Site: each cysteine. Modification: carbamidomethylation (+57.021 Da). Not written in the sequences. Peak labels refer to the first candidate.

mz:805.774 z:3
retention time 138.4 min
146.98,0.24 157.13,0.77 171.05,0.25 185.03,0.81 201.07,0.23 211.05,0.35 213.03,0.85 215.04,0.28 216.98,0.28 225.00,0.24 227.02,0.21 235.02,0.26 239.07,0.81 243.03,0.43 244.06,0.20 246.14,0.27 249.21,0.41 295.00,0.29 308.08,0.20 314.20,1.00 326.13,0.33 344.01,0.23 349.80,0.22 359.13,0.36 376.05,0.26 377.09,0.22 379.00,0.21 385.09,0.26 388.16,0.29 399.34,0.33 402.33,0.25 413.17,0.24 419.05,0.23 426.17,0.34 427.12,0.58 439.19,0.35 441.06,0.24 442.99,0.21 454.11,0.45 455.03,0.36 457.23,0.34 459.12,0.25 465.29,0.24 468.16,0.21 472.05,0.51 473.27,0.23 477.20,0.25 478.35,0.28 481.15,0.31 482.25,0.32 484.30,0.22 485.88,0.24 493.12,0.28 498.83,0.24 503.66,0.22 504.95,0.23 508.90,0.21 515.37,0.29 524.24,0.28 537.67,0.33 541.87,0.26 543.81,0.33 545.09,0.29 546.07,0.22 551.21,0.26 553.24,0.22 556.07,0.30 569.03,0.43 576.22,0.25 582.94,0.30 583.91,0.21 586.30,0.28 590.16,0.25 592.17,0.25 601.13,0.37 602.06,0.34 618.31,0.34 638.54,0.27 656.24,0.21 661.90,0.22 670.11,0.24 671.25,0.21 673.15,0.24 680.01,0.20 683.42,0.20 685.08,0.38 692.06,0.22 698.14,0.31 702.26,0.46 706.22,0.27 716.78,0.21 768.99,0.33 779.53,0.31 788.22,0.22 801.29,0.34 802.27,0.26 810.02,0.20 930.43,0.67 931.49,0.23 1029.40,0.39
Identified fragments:
mz,ion
146.98,y1 +K
246.14,y2 +V
359.13,y3 +L
472.05,y4 +I
601.13,y5 +E
702.26,y6 +T
801.29,y7 +V
930.43,y8 +E
1029.40,y9 +V
185.03,b2 +AI
314.20,b3 +E
427.12,b4 +I
590.16,b5 +Y
454.11,y4-H2O
157.13,a2
931.49,y8 iso1
Possible sequences: {"AIEIYVPDIGADEVEVTEILVK": "almost certain, 99%"}
Formula: C110H179N23O37
Calculated monoisotopic mass: 2414.2832 Da
Matched intensity: 25%
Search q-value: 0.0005
Protein match: Acetyltransferase component of pyruvate dehydrogenase complex (VC_2413, Q9KPF5)
Position in protein: 8-29
Precursor neutral mass: 2414.300 Da
Residues the ladder does not order: A1-I2, V6-E13

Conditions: The study's record names Vibrio cholerae O1 biovar El Tor str. N16961 and Vibrio phage ICP1_2006_E. The study asks whether the phage satellite PLE11 builds hybrid tails from its own and ICP1 phage tail proteins. Purified virions from ICP1 infection of PLE-negative Vibrio cholerae (ICP1 virions) and of PLE11-positive V. cholerae (PLE11 virions) were analysed by gel-based proteomics to find their structural protein composition. Digested with trypsin. Note that the data were acquired on Orbitrap Fusion Lumos with HCD fragmentation. Expect fragment mass errors of up to 0.5 m/z.